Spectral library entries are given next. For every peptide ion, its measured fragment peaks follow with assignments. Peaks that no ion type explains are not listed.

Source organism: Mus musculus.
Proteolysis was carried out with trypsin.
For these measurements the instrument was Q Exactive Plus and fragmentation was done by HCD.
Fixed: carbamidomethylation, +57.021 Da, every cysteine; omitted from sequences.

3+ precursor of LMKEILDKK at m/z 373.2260
- 84.045	66 [imm(E-H2O)]
- 84.081	448 [imm(K-NH3)]
- 86.097	999 [imm(L/I)]
- 101.108	37 [imm(K)]
- 102.055	29 [imm(E)]
- 104.053	63 [imm(M)]
- 129.102	815 [y_1-H2O]
- 129.594	37 [y_2-NH3 2+]
- 130.086	107 [y_1-NH3]
- 147.113	114 [y_1]
- 217.137	71 [a_2]
- 257.197	29 [y_2-H2O]
- 275.208	164 [y_2]
- 371.229	25 [KEI internal]
- 389.185	39 [MKE internal]
- 390.233	67 [y_3]
- 437.276	31 [y_7 2+]
- 502.266	46 [b_4]
- 502.791	47 [y_8 2+]
- 503.316	45 [y_4]
- 616.401	23 [y_5]
- 727.430	28 [y_6-H2O]
- 745.445	76 [y_6]
Probability correct: 99%

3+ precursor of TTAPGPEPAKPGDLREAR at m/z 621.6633
- 155.080	168 [PG internal]
- 157.108	86 [y_1-H2O]
- 175.119	230 [y_1]
- 185.092	505 [b_2-H2O]
- 203.101	70 [b_2]
- 226.118	101 [APG internal]
- 227.103	136 [PE internal]
- 246.156	213 [y_2]
- 256.128	259 [b_3-H2O]
- 284.124	125 [GPE internal]
- 297.192	101 [PAK internal]
- 322.695	999 [y_5 2+]
- 381.177	187 [PGPE internal]
- 521.294	82 [y_9 2+]
- 530.617	560 [y_15 3+]
- 554.294	176 [y_16 3+]
- 596.834	70 [y_11-NH3 2+]
- 605.340	816 [y_11 2+]
- 644.386	101 [y_5]
- 660.858	98 [y_12-H2O 2+]
- 669.859	83 [y_12 2+]
- 718.390	326 [y_13 2+]
- 746.898	241 [y_14 2+]
- 747.402	377 [y_14 2+ isotope]
- 795.421	532 [y_15 2+]
- 821.929	82 [y_16-H2O 2+]
- 830.946	88 [y_16 2+]
Probability correct: 99%

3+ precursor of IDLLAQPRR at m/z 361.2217
- 84.045	78 [imm(Q-NH3)]
- 86.097	999 [imm(L/I)]
- 101.071	42 [imm(Q)]
- 112.087	41 [imm(R-NH3)]
- 175.119	187 [y_1]
- 199.181	44 [LL-CO internal]
- 201.123	129 [a_2]
- 226.118	20 [QP internal]
- 227.175	23 [LL internal]
- 229.117	88 [b_2]
- 254.160	26 [PR internal]
- 314.189	42 [y_5 2+]
- 342.202	30 [b_3]
- 370.730	83 [y_6 2+]
- 411.245	34 [y_3-NH3]
- 427.271	160 [y_7 2+]
- 476.269	28 [y_8-NH3 2+]
- 484.786	213 [y_8 2+]
- 610.341	46 [y_5-NH3]
- 627.368	28 [y_5]
- 723.420	36 [y_6-NH3]
Probability correct: 99%

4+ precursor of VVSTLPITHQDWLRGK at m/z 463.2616
- 129.102	327 [y_1-H2O]
- 130.086	90 [y_1-NH3]
- 147.112	185 [y_1]
- 171.149	999 [a_2]
- 199.144	260 [b_2]
- 312.192	103 [TLP internal]
- 360.236	81 [y_3]
- 450.915	125 [y_11 3+]
- 520.274	189 [y_8 2+]
- 570.796	286 [y_9 2+]
- 627.339	81 [y_10 2+]
- 627.844	86 [y_10 2+ isotope]
- 659.400	123 [y_5]
- 667.356	157 [y_11-NH3 2+]
- 675.866	758 [y_11 2+]
- 692.334	118 [PITHQD internal]
- 732.406	81 [y_12 2+]
- 774.421	174 [y_6]
- 902.491	256 [y_7]
- 1039.539	155 [y_8]
- 1140.586	164 [y_9]
Probability correct: 99%

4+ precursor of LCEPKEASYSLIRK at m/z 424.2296
- 129.102	999 [y_1-H2O]
- 130.086	115 [y_1-NH3]
- 133.043	128 [imm(C(cam))]
- 136.076	918 [imm(Y)]
- 147.112	106 [y_1]
- 200.139	77 [y_3-NH3 2+]
- 274.122	108 [b_2]
- 303.212	131 [y_2]
- 308.711	98 [y_5 2+]
- 355.198	83 [EPK internal]
- 390.243	60 [y_6 2+]
- 416.298	371 [y_3]
- 513.263	123 [PKEAS internal]
- 524.790	63 [y_9-H2O 2+]
- 529.382	278 [y_4]
- 597.844	57 [y_10 2+]
- 616.412	561 [y_5]
- 646.368	154 [y_11 2+]
- 779.473	134 [y_6]
- 866.510	116 [y_7]
- 937.555	72 [y_8]
- 1066.587	115 [y_9]
Probability correct: 99%